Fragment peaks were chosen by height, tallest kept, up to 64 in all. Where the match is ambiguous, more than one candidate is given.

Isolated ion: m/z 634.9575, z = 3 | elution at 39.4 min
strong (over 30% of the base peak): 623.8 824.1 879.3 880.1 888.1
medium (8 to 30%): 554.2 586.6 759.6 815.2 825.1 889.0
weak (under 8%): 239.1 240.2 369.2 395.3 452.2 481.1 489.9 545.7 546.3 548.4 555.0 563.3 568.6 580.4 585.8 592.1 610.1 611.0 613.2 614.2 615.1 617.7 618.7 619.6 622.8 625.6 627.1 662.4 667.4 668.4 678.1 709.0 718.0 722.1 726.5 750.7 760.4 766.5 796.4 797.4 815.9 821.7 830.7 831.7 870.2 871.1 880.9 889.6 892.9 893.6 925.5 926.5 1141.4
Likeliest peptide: KQEYGRSEEESQGYGR
Certainty: very strong
Theoretical neutral mass: 1901.8504 Da
Explained intensity: 52%
Bonds covered: 9 of 15
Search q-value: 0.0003
Source protein: Uncharacterized protein (KIW84_011824, A0A9D5BFW8)
Protein's organism: Pisum sativum
Precursor neutral mass: 1901.851 Da
Residues the ladder does not order: G5-E8, G13-R16
Peak annotations:
- y4, 452.2
- y5, 580.4
- y6, 667.4
- y7, 796.4
- y8, 925.5
- y12(2+), 678.1
- y13(2+), 759.6
- y14(2+), 824.1
- y15(2+), 888.1
- b8(2+), 489.9
- b9(2+), 554.2
- b10(2+), 618.7
- b2-NH3, 240.2
- y15-H2O(3+) or y15-NH3(3+), 586.6
- y14-H2O(2+) or y14-NH3(2+), 815.2
- y6 iso1, 668.4
- y7 iso1, 797.4
- y8 iso1, 926.5

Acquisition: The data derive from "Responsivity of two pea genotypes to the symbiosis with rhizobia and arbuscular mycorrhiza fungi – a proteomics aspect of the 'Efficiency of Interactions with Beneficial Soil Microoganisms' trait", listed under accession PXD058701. Material from Lathyrus oleraceus was analysed. The study compares root proteome responses of a highly symbiotically responsive pea genotype (k-8274) and a low-responsive genotype (k-3358) grown in non-sterile soil. Plants were left uninoculated, given mineral nitrogen, inoculated with rhizobia, or co-inoculated with rhizobia and arbuscular mycorrhizal fungi, and roots were harvested after four weeks. This deposit holds only a subset of runs (control and rhizobia plus AMF). Sample conditions: strain: k-3358 (low responsive); material: root; treatment: non-inoculated control; time: 4 weeks growth; medium: non-sterile soil. The proteins underwent trypsin digestion. Acquisition details: instrument LTQ Orbitrap, fragmentation CID. The fragment scans are low resolution (about ±0.5 m/z).